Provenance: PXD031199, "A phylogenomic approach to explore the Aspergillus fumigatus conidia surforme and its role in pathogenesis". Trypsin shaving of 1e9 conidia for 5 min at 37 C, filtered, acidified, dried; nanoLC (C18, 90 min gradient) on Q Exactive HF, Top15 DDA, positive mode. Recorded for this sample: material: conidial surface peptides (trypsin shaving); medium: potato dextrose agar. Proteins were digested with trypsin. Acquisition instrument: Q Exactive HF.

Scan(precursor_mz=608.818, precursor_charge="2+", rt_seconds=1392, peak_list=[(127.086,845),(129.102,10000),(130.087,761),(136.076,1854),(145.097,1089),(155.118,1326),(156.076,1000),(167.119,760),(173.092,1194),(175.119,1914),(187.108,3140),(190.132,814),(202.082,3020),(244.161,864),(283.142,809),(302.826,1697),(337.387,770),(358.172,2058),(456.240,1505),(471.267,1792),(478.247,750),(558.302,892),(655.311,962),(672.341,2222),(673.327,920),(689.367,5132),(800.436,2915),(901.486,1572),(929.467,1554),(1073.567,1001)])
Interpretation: GGSLRSNKETAP, probability 99%
Monoisotopic mass: 1215.6208 Da | Bond coverage: 6 of 11 | Source protein: Protein SUR7 (ALT_4619, A0AAN6BTK4) | Protein positions: 235-246 | Observed mass: 1215.621 Da | Residues the ladder does not order: G1-S3, L4-R5, E9-T10, A11-P12
Annotated peaks:
ion	m/z
y2	187.108
b3	202.082
b8	800.436
b7	672.341
b5	471.267
b9-H2O^2	456.240
b7-NH3	655.311
b6	558.302